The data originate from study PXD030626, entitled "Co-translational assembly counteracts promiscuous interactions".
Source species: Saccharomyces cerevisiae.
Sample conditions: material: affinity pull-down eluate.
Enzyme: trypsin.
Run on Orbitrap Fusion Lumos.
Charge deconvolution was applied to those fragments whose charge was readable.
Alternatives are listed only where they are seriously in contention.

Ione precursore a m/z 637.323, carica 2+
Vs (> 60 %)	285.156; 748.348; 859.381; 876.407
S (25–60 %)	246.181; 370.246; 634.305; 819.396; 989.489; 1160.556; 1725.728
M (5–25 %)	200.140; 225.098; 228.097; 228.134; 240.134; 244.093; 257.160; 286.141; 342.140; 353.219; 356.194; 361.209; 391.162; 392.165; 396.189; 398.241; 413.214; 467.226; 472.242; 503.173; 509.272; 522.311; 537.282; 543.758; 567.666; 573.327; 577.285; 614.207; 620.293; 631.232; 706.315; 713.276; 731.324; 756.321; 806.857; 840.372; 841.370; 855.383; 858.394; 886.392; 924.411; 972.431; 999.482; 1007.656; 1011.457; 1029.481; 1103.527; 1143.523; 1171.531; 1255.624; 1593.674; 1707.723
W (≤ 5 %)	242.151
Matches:
- LGNLQNGSEDVK, secure
Formula: C52H88N16O21; Bond coverage: 9 of 11; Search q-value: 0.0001; Protein match: cAMP-dependent protein kinase type 3 (TPK3, P05986); Position in protein: 326-337; Taxon: Saccharomyces cerevisiae; Order not shown by the fragments: S8-E9, V11-K12
Marked peaks:
internal NL-CO: 200.140
internal NL: 228.134
internal LQ: 242.151
y2: 246.181
a3: 257.160
b3: 285.156
internal NLQ: 356.194
y3: 361.209
a4: 370.246
b4: 398.241
internal GNLQ: 413.214
y4-H2O: 472.242
b5-NH3: 509.272
y10-NH3^2+: 543.758
y5: 577.285
y6: 634.305
y7-NH3: 731.324
y7: 748.348
y8-H2O: 858.394
y8-NH3: 859.381
y8: 876.407
y9: 989.489
y10: 1103.527
y11-NH3: 1143.523
y11: 1160.556